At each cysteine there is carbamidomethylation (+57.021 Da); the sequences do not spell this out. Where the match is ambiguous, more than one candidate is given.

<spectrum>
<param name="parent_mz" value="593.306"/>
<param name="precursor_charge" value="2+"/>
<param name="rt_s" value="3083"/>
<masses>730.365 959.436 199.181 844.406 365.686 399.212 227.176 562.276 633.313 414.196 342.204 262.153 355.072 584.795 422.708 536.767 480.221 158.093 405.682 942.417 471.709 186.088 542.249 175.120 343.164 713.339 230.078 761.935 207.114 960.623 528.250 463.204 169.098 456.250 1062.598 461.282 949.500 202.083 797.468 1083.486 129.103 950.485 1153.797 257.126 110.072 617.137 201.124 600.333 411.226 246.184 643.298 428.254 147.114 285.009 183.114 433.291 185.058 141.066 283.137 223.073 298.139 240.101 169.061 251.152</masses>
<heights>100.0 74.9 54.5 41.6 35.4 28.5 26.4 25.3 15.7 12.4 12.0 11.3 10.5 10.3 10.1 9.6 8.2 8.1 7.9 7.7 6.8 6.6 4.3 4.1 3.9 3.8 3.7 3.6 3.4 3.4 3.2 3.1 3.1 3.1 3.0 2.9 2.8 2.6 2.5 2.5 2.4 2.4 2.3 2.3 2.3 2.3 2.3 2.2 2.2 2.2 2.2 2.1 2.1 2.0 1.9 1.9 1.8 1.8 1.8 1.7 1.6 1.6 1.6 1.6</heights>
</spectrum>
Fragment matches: immonium H (110.072); y1-NH3+ (158.093); int. PA (169.098); y1+ (175.120); a2+ (199.181); int. DN-CO (202.083); b2+ (227.176); int. DN (230.078); y2+ (262.153); b3+ (342.204); int. LDN (343.164); y6++ (365.686); y3+ (399.212); y7-NH3++ (414.196); y7++ (422.708); a4+ (428.254); b4+ (456.250); y8-NH3++ (471.709); y8++ (480.221); y9-NH3++ (528.250); y9++ (536.767); y4+ (562.276); p-NH3++ (584.795); y5+ (633.313); y6-NH3+ (713.339); y6+ (730.365); y7+ (844.406); y8-NH3+ (942.417); y8+ (959.436)
Possible identities:
1) LLDNPAYHSR: 0.99
Monoisotopic mass: 1184.5938 Da | Matched intensity: 84%

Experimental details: The sample comes from Homo sapiens. How were the ions fragmented? By HCD.